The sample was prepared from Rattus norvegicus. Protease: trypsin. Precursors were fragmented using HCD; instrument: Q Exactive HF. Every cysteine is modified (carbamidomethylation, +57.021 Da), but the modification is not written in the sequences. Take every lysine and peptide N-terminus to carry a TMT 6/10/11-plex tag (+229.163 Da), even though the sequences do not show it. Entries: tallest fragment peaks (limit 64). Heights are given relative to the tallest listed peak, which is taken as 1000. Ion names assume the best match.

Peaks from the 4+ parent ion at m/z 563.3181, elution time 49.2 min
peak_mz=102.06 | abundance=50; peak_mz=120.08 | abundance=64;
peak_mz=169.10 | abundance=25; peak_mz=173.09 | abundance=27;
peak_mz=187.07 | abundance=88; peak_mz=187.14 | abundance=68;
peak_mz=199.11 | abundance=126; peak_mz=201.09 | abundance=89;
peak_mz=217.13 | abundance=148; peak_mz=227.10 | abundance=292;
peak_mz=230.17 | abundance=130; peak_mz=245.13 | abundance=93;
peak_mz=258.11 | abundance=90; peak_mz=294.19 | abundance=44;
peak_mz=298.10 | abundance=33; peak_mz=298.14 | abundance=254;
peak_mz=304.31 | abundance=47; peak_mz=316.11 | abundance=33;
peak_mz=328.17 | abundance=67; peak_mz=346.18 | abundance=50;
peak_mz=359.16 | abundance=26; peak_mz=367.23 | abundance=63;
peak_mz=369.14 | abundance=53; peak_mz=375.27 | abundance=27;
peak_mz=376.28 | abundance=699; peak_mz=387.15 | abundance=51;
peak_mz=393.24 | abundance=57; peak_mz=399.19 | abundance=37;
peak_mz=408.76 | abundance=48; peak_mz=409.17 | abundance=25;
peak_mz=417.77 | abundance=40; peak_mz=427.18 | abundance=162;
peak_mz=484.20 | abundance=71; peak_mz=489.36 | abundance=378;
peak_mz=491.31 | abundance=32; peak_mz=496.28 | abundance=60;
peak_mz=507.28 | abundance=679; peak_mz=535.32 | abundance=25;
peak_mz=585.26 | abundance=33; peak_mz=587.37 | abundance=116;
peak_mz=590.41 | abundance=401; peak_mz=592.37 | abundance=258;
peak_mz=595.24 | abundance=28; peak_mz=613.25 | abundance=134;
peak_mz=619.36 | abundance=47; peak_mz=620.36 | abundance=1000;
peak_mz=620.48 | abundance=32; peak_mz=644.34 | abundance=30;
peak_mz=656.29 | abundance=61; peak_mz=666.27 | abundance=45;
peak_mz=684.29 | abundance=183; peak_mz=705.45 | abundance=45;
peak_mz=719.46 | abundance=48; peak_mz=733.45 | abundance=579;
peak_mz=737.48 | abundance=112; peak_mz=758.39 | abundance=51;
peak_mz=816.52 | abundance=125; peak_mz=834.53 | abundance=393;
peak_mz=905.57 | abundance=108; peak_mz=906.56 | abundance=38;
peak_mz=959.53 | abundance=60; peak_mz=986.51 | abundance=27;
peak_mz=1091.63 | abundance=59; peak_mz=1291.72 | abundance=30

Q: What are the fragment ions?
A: 376.28 y1+ +K; 489.36 y2+ +L; 590.41 y3+ +T; 737.48 y4+ +F; 834.53 y5+ +P; 417.77 y5++; 905.57 y6+ +A; 1091.63 y8+ +GE; 1291.72 y10+ +AE; 393.24 b1+ +Y; 507.28 b2+ +N; 620.36 b3+ +I; 733.45 b4+ +L; 959.53 b6+ +PE; 719.46 y4-H2O+; 816.52 y5-H2O+; 408.76 y5-H2O++; 592.37 a3+; 705.45 a4+; 169.10 internal AP; 173.09 internal EA-CO; 187.07 internal EG; 199.11 internal PE-CO; 201.09 internal EA; 217.13 internal PF-CO; 227.10 internal PE; 245.13 internal PF; 258.11 internal AEG; 298.10 internal EGE-H2O; 298.14 internal PEA; 316.11 internal EGE; 328.17 internal PFT-H2O; 346.18 internal PFT; 387.15 internal EAEG; 427.18 internal PEAE; 484.20 internal PEAEG; 613.25 internal PEAEGE; 102.06 Imm-E; 120.08 Imm-F; 230.17 intact tag

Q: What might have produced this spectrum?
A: YNILPEAEGEAPFTLK (99%)

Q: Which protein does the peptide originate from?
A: Alpha-1-macroglobulin (A1m, Q63041), residues 1353 to 1368 (other genes whose proteins hold it: 1).

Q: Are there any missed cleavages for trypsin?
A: It has none.

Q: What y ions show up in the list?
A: y1, y2, y3, y4, y5, y6, y8 and y10.

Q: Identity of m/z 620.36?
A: Ion: b3+. m/z: 620.36. Corresponds to the first 3 residues (YNI), charge 1+.